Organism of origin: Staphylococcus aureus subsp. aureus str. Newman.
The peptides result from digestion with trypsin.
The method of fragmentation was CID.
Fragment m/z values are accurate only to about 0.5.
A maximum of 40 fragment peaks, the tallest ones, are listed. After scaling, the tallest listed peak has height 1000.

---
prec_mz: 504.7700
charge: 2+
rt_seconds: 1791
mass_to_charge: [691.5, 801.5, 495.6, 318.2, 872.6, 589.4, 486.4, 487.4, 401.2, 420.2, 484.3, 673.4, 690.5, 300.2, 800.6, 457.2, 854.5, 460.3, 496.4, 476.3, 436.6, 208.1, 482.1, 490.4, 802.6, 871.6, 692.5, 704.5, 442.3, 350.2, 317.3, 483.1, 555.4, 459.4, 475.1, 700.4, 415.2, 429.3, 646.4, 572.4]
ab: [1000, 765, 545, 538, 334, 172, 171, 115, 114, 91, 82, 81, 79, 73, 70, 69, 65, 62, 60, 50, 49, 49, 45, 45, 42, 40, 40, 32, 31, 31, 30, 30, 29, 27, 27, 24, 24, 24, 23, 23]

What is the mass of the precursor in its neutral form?
1007.525 Da, i.e. (m/z − 1.00728) × 2.

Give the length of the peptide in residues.
Number of residues: 9.

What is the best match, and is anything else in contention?
K[Label:13C(6)15N(2)]APDVGDYK[Label:13C(6)15N(2)]
Chance of being right: 0.99
Also possible: none

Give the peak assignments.
y2 = 318.2; y4 = 490.4; y5 = 589.4; y6 = 704.5; y7 = 801.5; y7++ = 401.2; y8 = 872.6; b4 = 420.2; b7 = 691.5; y2-H2O = 300.2; y5-NH3 = 572.4; b7-H2O = 673.4; prec-H2O++ = 495.6; b7 M+1 = 692.5; y7 M+1 = 802.6

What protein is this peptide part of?
Iron-sulfur cluster assembly SufBD family protein SAV0846 (SAV0846, Q99VF9), residues 4 to 12.